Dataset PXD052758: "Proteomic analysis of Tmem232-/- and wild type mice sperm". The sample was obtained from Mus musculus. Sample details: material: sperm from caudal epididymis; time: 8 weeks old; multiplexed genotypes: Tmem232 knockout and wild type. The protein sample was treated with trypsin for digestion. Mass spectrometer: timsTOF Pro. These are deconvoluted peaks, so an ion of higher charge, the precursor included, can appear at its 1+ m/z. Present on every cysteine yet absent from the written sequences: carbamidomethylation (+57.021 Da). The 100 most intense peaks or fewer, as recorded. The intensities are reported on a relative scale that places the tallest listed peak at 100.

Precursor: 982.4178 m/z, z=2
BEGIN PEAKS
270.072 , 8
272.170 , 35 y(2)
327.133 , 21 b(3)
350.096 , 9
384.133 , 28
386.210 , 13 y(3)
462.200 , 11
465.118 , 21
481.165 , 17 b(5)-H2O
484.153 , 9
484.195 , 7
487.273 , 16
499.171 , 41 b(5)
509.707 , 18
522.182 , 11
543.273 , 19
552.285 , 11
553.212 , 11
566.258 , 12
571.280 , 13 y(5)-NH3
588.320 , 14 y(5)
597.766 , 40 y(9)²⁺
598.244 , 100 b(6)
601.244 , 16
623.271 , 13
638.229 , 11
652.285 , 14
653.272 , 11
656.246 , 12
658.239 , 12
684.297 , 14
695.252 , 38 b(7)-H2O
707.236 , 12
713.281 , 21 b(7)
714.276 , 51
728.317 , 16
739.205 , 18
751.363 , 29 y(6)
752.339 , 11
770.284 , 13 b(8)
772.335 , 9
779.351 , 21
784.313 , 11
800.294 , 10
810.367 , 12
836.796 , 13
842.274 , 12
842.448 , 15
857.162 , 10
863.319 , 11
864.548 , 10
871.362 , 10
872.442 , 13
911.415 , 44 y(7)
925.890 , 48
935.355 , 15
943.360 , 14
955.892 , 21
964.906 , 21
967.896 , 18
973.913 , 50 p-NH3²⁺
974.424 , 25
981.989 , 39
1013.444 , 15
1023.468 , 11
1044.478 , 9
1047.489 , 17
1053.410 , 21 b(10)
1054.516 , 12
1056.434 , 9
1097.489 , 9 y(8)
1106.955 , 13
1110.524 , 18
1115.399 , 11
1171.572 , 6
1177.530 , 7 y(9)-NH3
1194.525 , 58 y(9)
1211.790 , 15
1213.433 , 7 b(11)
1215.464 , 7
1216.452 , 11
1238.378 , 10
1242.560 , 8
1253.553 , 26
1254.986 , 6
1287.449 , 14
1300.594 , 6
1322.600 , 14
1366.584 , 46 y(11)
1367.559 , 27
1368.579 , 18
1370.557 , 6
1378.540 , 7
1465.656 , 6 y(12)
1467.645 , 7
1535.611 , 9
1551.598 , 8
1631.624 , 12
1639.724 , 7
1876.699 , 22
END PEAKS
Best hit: NPDGDVN(+0.98)GPWCYTTNPR 98%
Theoretical neutral mass: 1962.8166 Da | Bonds covered: 11 of 16 | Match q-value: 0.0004 | From protein: Plasminogen (Plg, P20918) | Position in protein: 533-549 | Organism: Mus musculus | Residues whose order the peaks leave open: N1-D3, G4-D5, P16-R17